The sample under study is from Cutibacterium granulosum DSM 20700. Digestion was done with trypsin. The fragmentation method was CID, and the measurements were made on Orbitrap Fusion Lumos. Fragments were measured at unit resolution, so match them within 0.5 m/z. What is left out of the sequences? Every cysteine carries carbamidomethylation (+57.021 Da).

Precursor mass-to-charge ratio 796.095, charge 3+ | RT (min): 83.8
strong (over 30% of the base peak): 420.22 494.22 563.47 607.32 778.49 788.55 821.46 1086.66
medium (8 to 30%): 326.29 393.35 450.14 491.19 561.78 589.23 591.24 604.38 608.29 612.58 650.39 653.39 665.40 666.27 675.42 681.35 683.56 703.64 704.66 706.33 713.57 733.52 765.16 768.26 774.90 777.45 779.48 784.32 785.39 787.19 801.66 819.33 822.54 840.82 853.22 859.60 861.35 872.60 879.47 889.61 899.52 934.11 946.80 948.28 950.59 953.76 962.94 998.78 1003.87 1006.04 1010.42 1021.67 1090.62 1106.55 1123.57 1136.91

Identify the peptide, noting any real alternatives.
AGFIGIHAWGILESIDVLTM[Oxidation]AR
Est. probability: 99%

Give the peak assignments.
- 494.22: y4
- 821.46: y7
- 607.32: y5
- 1021.67: y9
- 683.56: b13(2+)
- 608.29: y5 isotope
- 393.35: y3
- 1106.55: b21(2+)
- 1010.42: b10
- 822.54: y7 isotope
- 706.33: y6
- 1123.57: b11